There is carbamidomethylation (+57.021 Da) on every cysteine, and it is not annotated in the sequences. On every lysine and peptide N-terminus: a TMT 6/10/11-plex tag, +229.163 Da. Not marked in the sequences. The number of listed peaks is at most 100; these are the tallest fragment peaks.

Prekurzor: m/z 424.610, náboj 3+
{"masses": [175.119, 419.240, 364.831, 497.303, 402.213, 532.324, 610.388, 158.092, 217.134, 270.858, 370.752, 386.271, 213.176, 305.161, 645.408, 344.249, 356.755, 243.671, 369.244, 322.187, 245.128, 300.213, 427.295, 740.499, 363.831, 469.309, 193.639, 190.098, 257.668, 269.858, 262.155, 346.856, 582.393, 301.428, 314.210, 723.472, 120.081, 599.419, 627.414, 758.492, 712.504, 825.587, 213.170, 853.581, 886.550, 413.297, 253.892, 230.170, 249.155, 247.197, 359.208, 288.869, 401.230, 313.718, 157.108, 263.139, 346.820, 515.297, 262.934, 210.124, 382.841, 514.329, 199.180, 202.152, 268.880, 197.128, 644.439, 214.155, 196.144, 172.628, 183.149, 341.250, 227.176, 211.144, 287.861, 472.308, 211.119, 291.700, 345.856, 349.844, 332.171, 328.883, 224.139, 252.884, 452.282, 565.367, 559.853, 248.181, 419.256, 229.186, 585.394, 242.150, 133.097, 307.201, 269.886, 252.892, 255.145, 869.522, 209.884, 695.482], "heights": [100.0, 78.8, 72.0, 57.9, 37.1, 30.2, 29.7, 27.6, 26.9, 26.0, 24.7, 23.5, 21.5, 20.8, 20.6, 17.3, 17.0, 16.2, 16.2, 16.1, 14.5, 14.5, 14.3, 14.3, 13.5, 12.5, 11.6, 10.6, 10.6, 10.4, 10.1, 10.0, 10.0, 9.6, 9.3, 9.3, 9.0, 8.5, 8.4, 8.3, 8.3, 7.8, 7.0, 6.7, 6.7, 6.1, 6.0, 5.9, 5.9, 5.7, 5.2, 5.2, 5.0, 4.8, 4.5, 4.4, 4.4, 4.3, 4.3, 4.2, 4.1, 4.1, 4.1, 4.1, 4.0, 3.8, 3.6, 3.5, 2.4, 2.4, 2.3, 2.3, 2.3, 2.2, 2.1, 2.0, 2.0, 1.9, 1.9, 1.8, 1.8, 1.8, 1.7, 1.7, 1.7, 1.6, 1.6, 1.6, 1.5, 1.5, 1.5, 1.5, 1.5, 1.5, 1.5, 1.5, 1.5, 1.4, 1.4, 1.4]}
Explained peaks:
175.12: y1
322.19: y2
419.24: y3
210.12: y3(2+)
532.32: y4
645.41: y5
758.49: y6
886.55: y7
386.27: b1
193.64: b1(2+)
514.33: b2
257.67: b2(2+)
627.41: b3
314.21: b3(2+)
740.50: b4
370.75: b4(2+)
853.58: b5
427.30: b5(2+)
157.11: y1-18
158.09: y1-17
305.16: y2-17
401.23: y3-18
402.21: y3-17
515.30: y4-17
869.52: y7-17
497.30: b2-17
249.16: b2-17(2+)
610.39: b3-17
723.47: b4-17
599.42: a3
712.50: a4
825.59: a5
183.15: internal LP-28
199.18: internal IL-28
211.14: internal LP
214.16: internal QI-28
217.13: internal PF-28
227.18: internal IL
242.15: internal QI
245.13: internal PF
120.08: imm. F
230.17: cleaved tag
Candidate: RQILLPFR, 99%
Modified residues: only the fixed ones; Molecular formula: C57[13C]4H103N16[15N]O12; Monoisotopic mass: 1270.8077 Da

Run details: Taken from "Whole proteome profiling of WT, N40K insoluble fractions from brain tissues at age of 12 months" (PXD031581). Sample origin: Mus musculus. Experimental condition: run type: fraction series; material: hippocampus; time: 12 months of age; extract: RIPA-insoluble fraction (8 M urea, 2% SDS); tmt mix: wild type and N40K transgenic; fraction: 30. Protein cleavage by trypsin. MS instrument: Q Exactive HF | fragmentation: HCD.